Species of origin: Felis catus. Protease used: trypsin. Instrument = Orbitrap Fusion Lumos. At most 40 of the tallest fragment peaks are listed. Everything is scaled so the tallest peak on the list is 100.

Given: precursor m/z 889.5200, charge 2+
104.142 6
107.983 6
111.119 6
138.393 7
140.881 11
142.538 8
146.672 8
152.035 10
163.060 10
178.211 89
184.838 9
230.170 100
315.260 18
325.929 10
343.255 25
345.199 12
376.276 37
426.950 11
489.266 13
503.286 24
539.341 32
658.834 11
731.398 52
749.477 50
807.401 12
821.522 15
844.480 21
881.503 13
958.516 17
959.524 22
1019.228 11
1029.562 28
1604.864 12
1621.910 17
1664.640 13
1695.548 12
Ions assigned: y1+ at 376.276; y2+ at 539.341; y4+ at 749.477; b1+ at 343.255; b2+ at 503.286; b4+ at 731.398; b5+ at 844.480; b6+ at 958.516; b7+ at 1029.562; a1+ at 315.260; whole tag at 230.170
Peptide candidates:
  [TMT6plex]-IC[Carbamidomethyl]LDLNAPLYK[TMT6plex] [very high, 99%]
Modifications: a TMT 6/10/11-plex tag on the N-terminus, carbamidomethylation on C2 and a TMT 6/10/11-plex tag on K11
Molecular formula: C76[13C]8H138N16[15N]2O21S
Cleavages seen: 8 of 10
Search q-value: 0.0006
Measured neutral mass: 1777.025 Da